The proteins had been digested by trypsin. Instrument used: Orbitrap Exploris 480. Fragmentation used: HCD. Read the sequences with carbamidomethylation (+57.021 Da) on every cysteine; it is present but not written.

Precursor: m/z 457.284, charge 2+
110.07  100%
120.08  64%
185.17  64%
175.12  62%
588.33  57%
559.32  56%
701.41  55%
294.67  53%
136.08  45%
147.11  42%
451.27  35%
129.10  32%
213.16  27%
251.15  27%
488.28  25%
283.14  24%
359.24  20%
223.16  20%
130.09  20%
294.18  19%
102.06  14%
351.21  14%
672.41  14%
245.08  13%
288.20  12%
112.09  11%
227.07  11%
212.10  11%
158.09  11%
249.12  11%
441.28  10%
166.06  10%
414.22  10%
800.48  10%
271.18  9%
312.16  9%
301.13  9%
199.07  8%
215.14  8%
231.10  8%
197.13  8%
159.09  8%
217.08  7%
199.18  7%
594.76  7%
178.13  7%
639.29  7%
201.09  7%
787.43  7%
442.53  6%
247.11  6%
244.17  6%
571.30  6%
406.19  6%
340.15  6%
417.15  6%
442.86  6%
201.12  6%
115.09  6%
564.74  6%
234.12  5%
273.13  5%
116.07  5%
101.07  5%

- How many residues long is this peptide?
  Residue count: 7.

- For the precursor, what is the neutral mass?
  912.553 Da, the result of (m/z minus 1.00728) times 2.

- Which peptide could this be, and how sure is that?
  LVIHYIR
Conf.: 99%

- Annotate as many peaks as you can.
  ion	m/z
Imm-H	110.07
Imm-R-NH3	112.09
Imm-Y	136.08
y1-NH3	158.09
y1	175.12
a2	185.17
b2	213.16
IH-CO internal	223.16
IH internal	251.15
y2-NH3	271.18
HY-CO internal	273.13
y2	288.20
y4²⁺	294.67
HY internal	301.13
y5²⁺	351.21
IHY internal	414.22
y3	451.27
y4-NH3	571.30
y4	588.33
y5	701.41
y6	800.48

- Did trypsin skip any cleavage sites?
  It has none.

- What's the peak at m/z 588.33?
  m/z 588.33 is due to y4, that is, the last 4 residues (HYIR), charge 1+.

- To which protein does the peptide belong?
  Prolyl endopeptidase (A0A8R2LWT0), residues 405 to 411; number of other genes with the same peptide: 2.

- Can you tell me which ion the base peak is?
  m/z 110.07 is Imm-H: the immonium ion of histidine.